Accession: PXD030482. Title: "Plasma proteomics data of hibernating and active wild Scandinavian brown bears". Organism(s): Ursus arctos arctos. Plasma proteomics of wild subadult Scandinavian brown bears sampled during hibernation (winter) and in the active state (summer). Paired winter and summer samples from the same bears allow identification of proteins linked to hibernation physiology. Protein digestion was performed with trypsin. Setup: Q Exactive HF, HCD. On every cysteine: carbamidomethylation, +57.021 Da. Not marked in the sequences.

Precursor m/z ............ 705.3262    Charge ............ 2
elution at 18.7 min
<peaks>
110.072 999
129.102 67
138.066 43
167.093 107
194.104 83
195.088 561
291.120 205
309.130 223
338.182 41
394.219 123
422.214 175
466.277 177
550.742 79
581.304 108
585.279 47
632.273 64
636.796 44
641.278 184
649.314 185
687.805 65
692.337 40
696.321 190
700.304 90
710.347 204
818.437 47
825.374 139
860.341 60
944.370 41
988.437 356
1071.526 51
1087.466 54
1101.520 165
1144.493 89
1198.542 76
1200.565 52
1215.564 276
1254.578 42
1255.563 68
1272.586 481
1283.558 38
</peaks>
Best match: HGNIYDEDRYK (secure)
Modified residues: none | Chemical formula: C61H88N18O21 | Calculated monoisotopic mass: 1408.6371 Da | Mass error: +0.5 ppm | Explained intensity: 84% | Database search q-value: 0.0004
Matched peaks:
- 466.28: y3
- 581.30: y4
- 710.35: y5
- 825.37: y6
- 988.44: y7
- 1101.52: y8
- 1215.56: y9
- 1272.59: y10
- 636.80: y10++
- 195.09: b2
- 309.13: b3
- 422.21: b4
- 585.28: b5
- 700.30: b6
- 944.37: b8
- 550.74: b9++
- 632.27: b10++
- 129.10: y1-H2O
- 692.34: y5-H2O
- 1198.54: y9-NH3
- 1254.58: y10-H2O
- 1255.56: y10-NH3
- 291.12: b3-H2O
- 167.09: a2
- 394.22: a4
- 696.32: prec-H2O++
- 110.07: immonium H